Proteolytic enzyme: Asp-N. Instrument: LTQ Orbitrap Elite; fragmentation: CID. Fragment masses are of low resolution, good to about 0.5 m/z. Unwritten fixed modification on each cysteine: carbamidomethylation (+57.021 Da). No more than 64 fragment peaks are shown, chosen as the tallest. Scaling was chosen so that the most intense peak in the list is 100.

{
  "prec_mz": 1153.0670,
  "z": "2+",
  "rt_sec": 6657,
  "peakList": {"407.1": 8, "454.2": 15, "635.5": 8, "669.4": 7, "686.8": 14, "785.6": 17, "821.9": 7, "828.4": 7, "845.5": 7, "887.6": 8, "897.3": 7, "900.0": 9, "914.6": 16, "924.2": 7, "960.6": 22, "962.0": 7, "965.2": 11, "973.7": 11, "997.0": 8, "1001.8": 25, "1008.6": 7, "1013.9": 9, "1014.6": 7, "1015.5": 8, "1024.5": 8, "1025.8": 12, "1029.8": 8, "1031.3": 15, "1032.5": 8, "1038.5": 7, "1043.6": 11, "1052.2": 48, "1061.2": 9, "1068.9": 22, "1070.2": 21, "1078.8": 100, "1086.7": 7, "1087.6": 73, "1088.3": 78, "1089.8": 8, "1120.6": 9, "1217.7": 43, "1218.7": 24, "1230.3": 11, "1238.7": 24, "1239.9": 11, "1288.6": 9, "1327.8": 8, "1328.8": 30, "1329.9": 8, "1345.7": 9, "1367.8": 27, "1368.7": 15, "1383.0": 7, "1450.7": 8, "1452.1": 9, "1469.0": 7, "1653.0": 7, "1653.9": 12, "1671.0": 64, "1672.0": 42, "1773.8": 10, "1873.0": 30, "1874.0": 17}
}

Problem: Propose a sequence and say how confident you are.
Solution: DIDYQPEVQPKLSEMVETAL, probability 0.99

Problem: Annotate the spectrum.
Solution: 635.5 is b(5), 821.9 is b(14)++, 887.6 is b(15)++, 900.0 is y(16)++, 960.6 is b(8), 1001.8 is b(17)++, 1052.2 is b(18)++, 1078.8 is b(19)-H2O++, 1086.7 is y(19)-H2O++, 1087.6 is b(19)++, 1120.6 is y(10), 1217.7 is y(11), 1218.7 is y(11) iso1, 1327.8 is y(12)-H2O, 1345.7 is y(12), 1653.0 is y(15)-H2O, 1653.9 is y(15)-NH3, 1671.0 is y(15), 1672.0 is y(15) iso1, 1773.8 is b(15), 1873.0 is b(16), 1874.0 is b(16) iso1